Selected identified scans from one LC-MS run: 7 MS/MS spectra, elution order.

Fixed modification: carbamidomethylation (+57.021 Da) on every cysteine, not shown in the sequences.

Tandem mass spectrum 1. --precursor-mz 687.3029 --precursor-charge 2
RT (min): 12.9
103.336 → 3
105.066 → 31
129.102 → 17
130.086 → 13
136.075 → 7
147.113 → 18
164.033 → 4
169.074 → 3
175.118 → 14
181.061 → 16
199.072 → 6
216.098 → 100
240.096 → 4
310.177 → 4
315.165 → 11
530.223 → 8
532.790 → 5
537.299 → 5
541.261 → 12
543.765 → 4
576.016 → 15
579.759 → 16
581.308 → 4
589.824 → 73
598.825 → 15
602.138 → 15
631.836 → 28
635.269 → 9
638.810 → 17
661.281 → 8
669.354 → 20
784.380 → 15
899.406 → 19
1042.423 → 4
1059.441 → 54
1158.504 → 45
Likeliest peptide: SQVCDDKGSSYK, 99%
Elemental formula: C55H88N16O23S; Theoretical neutral mass: 1372.5929 Da; Backbone bonds with an ion: 8 of 11; Measured neutral mass: 1372.591 Da; Order not shown by the fragments: S1-Q2, G8-S10
Explained peaks:
  147.113 y1
  310.177 y2
  541.261 y5
  669.354 y6
  784.380 y7
  899.406 y8
  1059.441 y9
  530.223 y9(2+)
  1158.504 y10
  579.759 y10(2+)
  216.098 b2
  315.165 b3
  129.102 y1-H2O
  130.086 y1-NH3
  1042.423 y9-NH3
  635.269 y11-NH3(2+)
  199.072 b2-NH3
  136.075 imm. Y

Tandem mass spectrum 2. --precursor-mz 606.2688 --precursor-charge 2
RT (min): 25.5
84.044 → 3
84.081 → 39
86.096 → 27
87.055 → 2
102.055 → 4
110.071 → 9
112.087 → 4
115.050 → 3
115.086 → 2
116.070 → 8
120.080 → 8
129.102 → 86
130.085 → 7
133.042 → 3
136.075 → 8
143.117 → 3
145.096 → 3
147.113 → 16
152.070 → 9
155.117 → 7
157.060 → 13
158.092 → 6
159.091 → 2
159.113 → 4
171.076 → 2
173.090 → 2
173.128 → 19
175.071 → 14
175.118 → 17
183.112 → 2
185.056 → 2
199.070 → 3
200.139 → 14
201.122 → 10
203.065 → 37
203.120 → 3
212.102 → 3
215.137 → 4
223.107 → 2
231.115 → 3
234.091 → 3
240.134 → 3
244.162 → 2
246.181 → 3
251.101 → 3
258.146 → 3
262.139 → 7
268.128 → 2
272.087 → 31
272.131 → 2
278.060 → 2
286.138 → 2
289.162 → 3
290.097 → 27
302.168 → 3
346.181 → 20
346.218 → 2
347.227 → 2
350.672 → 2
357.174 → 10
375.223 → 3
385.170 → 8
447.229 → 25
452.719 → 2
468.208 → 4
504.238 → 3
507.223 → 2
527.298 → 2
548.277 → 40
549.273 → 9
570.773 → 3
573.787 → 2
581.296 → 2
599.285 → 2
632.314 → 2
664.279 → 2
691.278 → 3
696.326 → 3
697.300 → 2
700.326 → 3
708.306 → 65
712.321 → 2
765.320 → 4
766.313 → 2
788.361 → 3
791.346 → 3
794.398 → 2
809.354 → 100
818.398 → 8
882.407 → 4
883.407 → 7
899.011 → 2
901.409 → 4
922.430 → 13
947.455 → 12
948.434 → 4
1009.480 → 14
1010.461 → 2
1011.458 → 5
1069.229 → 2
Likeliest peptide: SDSLTCTTGGGR, 99%
Elemental formula: C45H78N16O21S; Theoretical neutral mass: 1210.5248 Da; Backbone bonds with an ion: 9 of 11; From protein: Immunoglobulin subtype domain-containing protein (MEDL_15729, A0A8S3QXD6); Measured neutral mass: 1210.523 Da; Order not shown by the fragments: S1-D2
Explained peaks:
  175.118 y1
  289.162 y3
  346.181 y4
  447.229 y5
  548.277 y6
  708.306 y7
  809.354 y8
  922.430 y9
  1009.480 y10
  203.065 b2
  290.097 b3
  158.092 y1-NH3
  272.131 y3-NH3
  691.278 y7-NH3
  791.346 y8-H2O
  452.719 y9-H2O(2+)
  185.056 b2-H2O
  272.087 b3-H2O
  385.170 b4-H2O
  175.071 a2
  87.055 internal-GG-CO
  115.050 internal-GG
  173.128 internal-SL-CO
  183.112 internal-SL-H2O
  201.122 internal-SL
  215.137 internal-LT
  302.168 internal-SLT
  86.096 imm. L/I
  112.087 imm. R-NH3
  133.042 imm. C(cam)

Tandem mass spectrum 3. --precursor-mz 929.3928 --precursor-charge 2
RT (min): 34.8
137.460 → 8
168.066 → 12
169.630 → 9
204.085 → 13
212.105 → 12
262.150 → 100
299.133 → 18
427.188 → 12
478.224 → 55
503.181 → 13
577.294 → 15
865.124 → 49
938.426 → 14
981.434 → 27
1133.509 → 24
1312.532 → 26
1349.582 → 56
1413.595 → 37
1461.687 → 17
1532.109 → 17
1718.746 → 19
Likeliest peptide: STQQTDSEEQM(ox)VTDSR, 90%
Elemental formula: C70H116N22O35S; Theoretical neutral mass: 1856.7694 Da; Backbone bonds with an ion: 6 of 15; From protein: COPS7 (MEDL_60565, A0A8S3UTK1); Measured neutral mass: 1856.771 Da; Order not shown by the fragments: S1-Q4, D6-E8, E9-M11, T13-D14, S15-R16
Explained peaks:
  262.150 y2
  478.224 y4
  577.294 y5
  981.434 y8
  1312.532 y11
  1413.595 y12
  1133.509 y10-CH4SO
  1349.582 y12-CH4SO
  299.133 b3-H2O
  427.188 b4-H2O

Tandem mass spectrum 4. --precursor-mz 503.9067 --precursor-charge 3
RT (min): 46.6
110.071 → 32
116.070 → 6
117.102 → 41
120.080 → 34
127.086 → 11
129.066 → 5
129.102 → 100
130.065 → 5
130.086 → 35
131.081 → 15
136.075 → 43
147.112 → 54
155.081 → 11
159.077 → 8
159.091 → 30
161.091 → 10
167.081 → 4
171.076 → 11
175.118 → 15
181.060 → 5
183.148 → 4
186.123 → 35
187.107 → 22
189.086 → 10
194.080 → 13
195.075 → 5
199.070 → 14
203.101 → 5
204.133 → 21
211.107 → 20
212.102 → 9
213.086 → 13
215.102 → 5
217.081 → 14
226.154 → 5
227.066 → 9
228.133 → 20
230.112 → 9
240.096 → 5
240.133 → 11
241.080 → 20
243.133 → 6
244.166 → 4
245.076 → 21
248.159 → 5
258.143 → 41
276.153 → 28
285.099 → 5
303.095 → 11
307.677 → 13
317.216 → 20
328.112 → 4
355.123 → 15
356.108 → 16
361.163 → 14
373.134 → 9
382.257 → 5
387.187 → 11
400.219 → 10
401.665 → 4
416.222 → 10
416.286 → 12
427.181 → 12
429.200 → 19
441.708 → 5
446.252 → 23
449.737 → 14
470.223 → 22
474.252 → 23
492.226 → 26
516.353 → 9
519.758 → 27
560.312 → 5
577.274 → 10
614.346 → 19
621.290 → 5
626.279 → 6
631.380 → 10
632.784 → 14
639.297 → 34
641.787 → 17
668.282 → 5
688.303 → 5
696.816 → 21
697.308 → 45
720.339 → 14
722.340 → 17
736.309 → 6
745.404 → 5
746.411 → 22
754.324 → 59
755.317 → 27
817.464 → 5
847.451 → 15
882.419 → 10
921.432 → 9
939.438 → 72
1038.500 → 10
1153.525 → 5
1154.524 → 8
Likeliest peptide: VQEDVGKDFSEEK, 99%
Elemental formula: C64H100N16O26; Theoretical neutral mass: 1508.6995 Da; Backbone bonds with an ion: 11 of 12; From protein: Citrate synthase (MEDL_8294, A0A8S3QET5); Measured neutral mass: 1508.698 Da; Order not shown by the fragments: V1-Q2
Explained peaks:
  147.112 y1
  276.153 y2
  203.101 y3(2+)
  492.226 y4
  639.297 y5
  754.324 y6
  882.419 y7
  441.708 y7(2+)
  939.438 y8
  470.223 y8(2+)
  1038.500 y9
  519.758 y9(2+)
  1153.525 y10
  577.274 y10(2+)
  641.787 y11(2+)
  228.133 b2
  129.102 y1-H2O
  130.086 y1-NH3
  258.143 y2-H2O
  387.187 y3-H2O
  621.290 y5-H2O
  736.309 y6-H2O
  921.432 y8-H2O
  632.784 y11-H2O(2+)
  696.816 y12-H2O(2+)
  697.308 y12-NH3(2+)
  211.107 b2-NH3
  355.123 internal-QED-H2O
  373.134 internal-QED
  400.219 internal-DVGK
  120.080 imm. F

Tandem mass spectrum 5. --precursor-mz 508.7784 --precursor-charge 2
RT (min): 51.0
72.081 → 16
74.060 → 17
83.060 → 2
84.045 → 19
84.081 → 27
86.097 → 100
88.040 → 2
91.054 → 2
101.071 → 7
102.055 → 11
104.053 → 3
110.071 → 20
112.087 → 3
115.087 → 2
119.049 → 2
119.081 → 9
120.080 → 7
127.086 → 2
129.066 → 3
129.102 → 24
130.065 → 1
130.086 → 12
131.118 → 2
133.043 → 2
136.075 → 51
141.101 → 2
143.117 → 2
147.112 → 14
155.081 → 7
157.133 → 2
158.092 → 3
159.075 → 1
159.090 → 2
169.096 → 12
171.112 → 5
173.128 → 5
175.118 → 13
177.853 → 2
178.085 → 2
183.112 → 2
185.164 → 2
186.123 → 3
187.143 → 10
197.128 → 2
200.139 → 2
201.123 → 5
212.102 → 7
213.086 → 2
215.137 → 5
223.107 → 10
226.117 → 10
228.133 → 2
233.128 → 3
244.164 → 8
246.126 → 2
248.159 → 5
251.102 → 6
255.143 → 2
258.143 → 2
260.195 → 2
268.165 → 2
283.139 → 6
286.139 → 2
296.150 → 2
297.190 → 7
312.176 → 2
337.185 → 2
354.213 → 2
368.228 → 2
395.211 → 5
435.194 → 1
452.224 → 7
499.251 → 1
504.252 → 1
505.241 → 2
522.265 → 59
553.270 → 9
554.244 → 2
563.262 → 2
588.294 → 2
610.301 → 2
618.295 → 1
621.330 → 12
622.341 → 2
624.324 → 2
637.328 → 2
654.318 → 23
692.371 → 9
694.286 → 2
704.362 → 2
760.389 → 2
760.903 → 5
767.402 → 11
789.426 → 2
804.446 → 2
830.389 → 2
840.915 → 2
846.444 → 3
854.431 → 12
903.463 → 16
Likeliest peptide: GLPGAMTEIK, 95%
Elemental formula: C44H77N11O14S; Theoretical neutral mass: 1015.5372 Da; Backbone bonds with an ion: 6 of 9; From protein: DNA 3'-5' helicase (MEDL_67394, A0A8S3VM23); Measured neutral mass: 1015.542 Da; Order not shown by the fragments: G1-L2, M6-E8
Explained peaks:
  147.112 y1
  260.195 y2
  621.330 y5
  692.371 y6
  846.444 y8
  171.112 b2
  268.165 b3
  129.102 y1-H2O
  130.086 y1-NH3
  610.301 b7-H2O
  143.117 a2
  226.117 internal-PGA
  74.060 imm. T
  84.045 imm. E-H2O
  84.081 imm. K-NH3
  86.097 imm. L/I
  102.055 imm. E
  104.053 imm. M
Probably co-isolated: YSITTGGYR, charge 2, m/z 509.25; its peaks: y1 175.118, b2 251.102, y4 452.224, y5 553.270, y6 654.318, y7 767.402, y8 854.431

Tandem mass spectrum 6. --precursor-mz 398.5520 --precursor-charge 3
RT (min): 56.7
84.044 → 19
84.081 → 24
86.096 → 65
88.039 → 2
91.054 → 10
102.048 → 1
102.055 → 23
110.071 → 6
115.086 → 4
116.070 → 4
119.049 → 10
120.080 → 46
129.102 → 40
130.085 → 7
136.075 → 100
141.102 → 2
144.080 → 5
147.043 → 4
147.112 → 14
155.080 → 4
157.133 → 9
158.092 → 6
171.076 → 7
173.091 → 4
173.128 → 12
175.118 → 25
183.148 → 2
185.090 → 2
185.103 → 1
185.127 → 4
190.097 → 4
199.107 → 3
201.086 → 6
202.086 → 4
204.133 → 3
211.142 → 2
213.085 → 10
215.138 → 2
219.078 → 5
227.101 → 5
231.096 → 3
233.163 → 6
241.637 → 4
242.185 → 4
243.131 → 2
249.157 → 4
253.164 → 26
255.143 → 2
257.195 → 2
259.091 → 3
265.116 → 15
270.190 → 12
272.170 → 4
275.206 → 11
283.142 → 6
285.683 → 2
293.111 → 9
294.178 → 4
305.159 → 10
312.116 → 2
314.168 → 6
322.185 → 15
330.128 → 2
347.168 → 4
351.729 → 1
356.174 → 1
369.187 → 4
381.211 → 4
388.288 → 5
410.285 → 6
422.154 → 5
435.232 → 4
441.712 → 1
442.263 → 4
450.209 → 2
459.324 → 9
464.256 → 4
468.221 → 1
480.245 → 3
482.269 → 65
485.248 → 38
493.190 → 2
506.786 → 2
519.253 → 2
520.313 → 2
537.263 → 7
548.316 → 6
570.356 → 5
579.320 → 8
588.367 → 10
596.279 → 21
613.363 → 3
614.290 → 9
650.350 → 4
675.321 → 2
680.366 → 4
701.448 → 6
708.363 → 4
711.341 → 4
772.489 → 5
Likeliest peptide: YEEALEALKK, 99%
Elemental formula: C54H88N12O18; Theoretical neutral mass: 1192.6340 Da; Backbone bonds with an ion: 8 of 9; From protein: Gamma-soluble NSF attachment protein (MEDL_6358, A0A8S3QAW8); Measured neutral mass: 1192.634 Da; Order not shown by the fragments: Y1-E2
Explained peaks:
  147.112 y1
  275.206 y2
  388.288 y3
  459.324 y4
  588.367 y5
  701.448 y6
  772.489 y7
  293.111 b2
  422.154 b3
  493.190 b4
  129.102 y1-H2O
  130.085 y1-NH3
  257.195 y2-H2O
  570.356 y5-H2O
  285.683 y5-H2O(2+)
  442.263 y8-H2O(2+)
  506.786 y9-H2O(2+)
  265.116 a2
  312.116 internal-EEA-H2O
  314.168 internal-EAL
  330.128 internal-EEA
  84.044 imm. E-H2O
  84.081 imm. K-NH3
  86.096 imm. L/I
  102.055 imm. E
  136.075 imm. Y

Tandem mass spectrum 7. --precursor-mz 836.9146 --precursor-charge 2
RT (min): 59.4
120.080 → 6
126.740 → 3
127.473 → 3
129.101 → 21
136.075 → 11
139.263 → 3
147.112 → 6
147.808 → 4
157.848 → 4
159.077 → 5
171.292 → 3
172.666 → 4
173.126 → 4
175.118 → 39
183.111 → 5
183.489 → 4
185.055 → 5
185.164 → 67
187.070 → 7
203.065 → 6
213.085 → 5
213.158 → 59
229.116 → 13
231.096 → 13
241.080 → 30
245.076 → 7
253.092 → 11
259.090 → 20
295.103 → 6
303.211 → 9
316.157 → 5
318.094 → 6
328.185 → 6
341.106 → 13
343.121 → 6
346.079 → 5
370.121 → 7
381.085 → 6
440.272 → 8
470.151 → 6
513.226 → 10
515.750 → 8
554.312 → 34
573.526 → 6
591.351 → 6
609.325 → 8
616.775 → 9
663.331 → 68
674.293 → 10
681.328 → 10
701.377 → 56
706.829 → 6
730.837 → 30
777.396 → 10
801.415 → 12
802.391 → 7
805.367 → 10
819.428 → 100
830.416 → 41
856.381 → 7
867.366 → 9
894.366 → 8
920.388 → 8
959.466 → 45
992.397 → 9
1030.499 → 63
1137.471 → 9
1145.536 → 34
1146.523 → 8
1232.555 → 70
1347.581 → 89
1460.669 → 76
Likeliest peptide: LVLDSDAEEFGGHKR, 99%
Elemental formula: C72H113N21O25; Theoretical neutral mass: 1671.8216 Da; Backbone bonds with an ion: 12 of 14; From protein: 1,4-alpha-glucan branching enzyme (MEDL_23370, A0A8S3RKR2); Measured neutral mass: 1671.815 Da; Order not shown by the fragments: L1-V2
Explained peaks:
  175.118 y1
  303.211 y2
  440.272 y3
  554.312 y5
  701.377 y6
  830.416 y7
  959.466 y8
  1030.499 y9
  515.750 y9(2+)
  1145.536 y10
  1232.555 y11
  616.775 y11(2+)
  1347.581 y12
  674.293 y12(2+)
  1460.669 y13
  730.837 y13(2+)
  213.158 b2
  185.164 a2
  159.077 internal-DA-CO
  185.055 internal-DS-H2O
  187.070 internal-DA
  203.065 internal-DS
  229.116 internal-LD
  231.096 internal-EE-CO
  241.080 internal-EE-H2O
  259.090 internal-EE
  328.185 internal-VLD
  120.080 imm. F

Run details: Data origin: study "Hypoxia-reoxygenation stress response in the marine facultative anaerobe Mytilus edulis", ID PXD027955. The analysed material came from Mytilus edulis. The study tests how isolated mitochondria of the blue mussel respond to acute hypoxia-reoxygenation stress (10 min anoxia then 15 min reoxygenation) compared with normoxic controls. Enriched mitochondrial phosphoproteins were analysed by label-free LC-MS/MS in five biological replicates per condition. The sample: material: digestive gland mitochondria; extract: phosphoprotein enrichment; treatment: normoxic control. Cleavage enzyme: trypsin. Mass spectrometer used: Q Exactive.